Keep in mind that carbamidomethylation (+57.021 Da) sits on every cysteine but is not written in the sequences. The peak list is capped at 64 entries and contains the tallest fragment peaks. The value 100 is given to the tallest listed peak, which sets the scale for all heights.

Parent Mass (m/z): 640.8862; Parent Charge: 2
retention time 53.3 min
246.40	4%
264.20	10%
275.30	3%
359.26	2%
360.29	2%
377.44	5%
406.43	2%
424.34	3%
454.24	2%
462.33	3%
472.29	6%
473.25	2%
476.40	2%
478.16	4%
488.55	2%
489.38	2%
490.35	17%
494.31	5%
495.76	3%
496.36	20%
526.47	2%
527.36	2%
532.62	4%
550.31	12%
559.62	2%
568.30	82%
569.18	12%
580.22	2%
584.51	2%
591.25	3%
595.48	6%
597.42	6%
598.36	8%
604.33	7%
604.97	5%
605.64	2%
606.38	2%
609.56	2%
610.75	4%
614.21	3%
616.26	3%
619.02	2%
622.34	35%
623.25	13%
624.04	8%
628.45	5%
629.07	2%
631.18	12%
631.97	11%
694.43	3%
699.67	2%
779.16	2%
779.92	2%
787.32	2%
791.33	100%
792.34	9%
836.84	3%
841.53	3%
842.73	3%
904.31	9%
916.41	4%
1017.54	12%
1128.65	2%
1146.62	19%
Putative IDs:
1. K[+6.0201]ELIPAEEALR[+6.0201]	secure
Mods: a heavy SILAC label on K1 and a heavy SILAC label on R11 | Precursor error: +3.1 ppm | Bond coverage: 7 of 10 | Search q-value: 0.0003 | Observed mass: 1279.758 Da
Ions assigned: 494.31 is y4+, 694.43 is y6+, 791.33 is y7+, 904.31 is y8+, 1017.54 is y9+, 1146.62 is y10+, 264.20 is b2+, 490.35 is b4+, 787.32 is b7+, 916.41 is b8+, 476.40 is y4-H2O+, 1128.65 is y10-H2O+, 359.26 is b3-H2O+, 360.29 is b3-NH3+, 472.29 is b4-H2O+, 462.33 is a4+, 792.34 is y7+ isotope

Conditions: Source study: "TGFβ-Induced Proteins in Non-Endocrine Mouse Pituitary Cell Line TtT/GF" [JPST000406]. The sample is from Mus musculus. The sample: strain: TtT/GF; material: cultured cells; silac mix: vehicle (light) and SB431542 TGFβ receptor I inhibitor (heavy); fraction: fraction 5. Cleaved with trypsin. The spectra were recorded on LTQ Orbitrap. Fragment masses are of low resolution, good to about 0.5 m/z.